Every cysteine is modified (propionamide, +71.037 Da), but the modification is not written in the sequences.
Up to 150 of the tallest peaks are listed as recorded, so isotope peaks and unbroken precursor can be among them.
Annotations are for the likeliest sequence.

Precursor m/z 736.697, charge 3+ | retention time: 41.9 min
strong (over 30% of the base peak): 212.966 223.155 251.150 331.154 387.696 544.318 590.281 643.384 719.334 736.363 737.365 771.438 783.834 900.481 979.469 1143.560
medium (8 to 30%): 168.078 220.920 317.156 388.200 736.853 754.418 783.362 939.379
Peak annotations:
544.318: y5+
643.384: y6+
771.438: y7+
900.481: y8+
1143.560: y10+
979.469: y17++
251.150: b2+
331.154: b6++
387.696: b7++
590.281: b10++
719.334: b12++
783.362: b13++
754.418: y7-NH3+
223.155: a2+
388.200: b7++ isotope
First choice: HIDSAHLYQNEEQVGQAIR (confident)
PTMs: none | Share of listed intensity explained: 61% | Bonds covered: 9 of 18 | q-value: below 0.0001 | Precursor neutral mass: 2207.069 Da | Residues the ladder does not order: H1-I2, D3-H6, Y8-Q9, G15-R19

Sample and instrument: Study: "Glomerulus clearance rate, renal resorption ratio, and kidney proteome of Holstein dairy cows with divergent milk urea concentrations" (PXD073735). Material from Bos taurus was analysed. Sample conditions: strain: German Holstein; material: kidney cortex and medulla; medium: total mixed ration, 15% crude protein. Digestion: trypsin. Acquisition instrument: Q Exactive HF.